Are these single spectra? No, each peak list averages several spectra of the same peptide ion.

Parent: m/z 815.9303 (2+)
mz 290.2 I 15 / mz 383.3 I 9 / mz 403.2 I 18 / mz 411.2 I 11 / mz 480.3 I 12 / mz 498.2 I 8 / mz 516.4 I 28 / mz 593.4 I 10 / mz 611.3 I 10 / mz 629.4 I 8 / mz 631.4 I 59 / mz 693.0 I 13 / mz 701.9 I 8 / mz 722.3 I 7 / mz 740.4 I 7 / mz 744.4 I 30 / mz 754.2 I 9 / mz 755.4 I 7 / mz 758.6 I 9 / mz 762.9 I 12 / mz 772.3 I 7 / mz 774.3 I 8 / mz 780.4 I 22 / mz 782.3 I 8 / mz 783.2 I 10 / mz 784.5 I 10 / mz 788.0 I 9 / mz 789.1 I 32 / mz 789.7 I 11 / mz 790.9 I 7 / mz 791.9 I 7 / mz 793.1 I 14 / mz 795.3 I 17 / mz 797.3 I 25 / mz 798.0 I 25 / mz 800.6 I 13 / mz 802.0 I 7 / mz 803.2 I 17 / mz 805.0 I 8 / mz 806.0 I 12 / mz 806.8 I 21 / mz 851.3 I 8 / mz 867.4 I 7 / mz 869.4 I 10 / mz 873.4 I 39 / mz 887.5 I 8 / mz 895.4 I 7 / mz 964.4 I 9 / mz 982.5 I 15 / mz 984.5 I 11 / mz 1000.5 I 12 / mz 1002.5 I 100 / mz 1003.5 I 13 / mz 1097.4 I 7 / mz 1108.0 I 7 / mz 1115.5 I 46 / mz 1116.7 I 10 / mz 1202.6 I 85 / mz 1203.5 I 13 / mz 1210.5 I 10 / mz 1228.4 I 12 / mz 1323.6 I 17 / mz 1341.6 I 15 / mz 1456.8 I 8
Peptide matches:
  IDSISIEELDLIDR (confidence 0.99)
Modified residues: none; Chemical formula: C70H119N17O27; Bonds covered: 9 of 13; Order not shown by the fragments: I1-D2, S3-I4, S5-I6, D10-L11
Peaks accounted for: y2 = 290.2; y3 = 403.2; b4-H2O = 411.2; y4 or b5 = 516.4; b6-H2O = 611.3; b6 = 629.4; y5 = 631.4; y12-H2O(2+) = 693.0; y12(2+) = 701.9; b7-H2O = 740.4; y6 = 744.4; precursor-H2O(2+) = 806.8; b8-H2O = 869.4; y7 = 873.4; b8 = 887.5; b9-H2O = 982.5; y8-H2O = 984.5; b9 = 1000.5; y8 = 1002.5; y8+i = 1003.5; y9 or b10 = 1115.5; y10 = 1202.6; y10+i = 1203.5; b11-H2O = 1210.5; b12-H2O = 1323.6; b12 = 1341.6; b13 = 1456.8

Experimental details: The biological source of the sample is Schizosaccharomyces pombe. The data were collected using CID fragmentation. Fragments were measured at unit resolution, so match them within 0.5 m/z.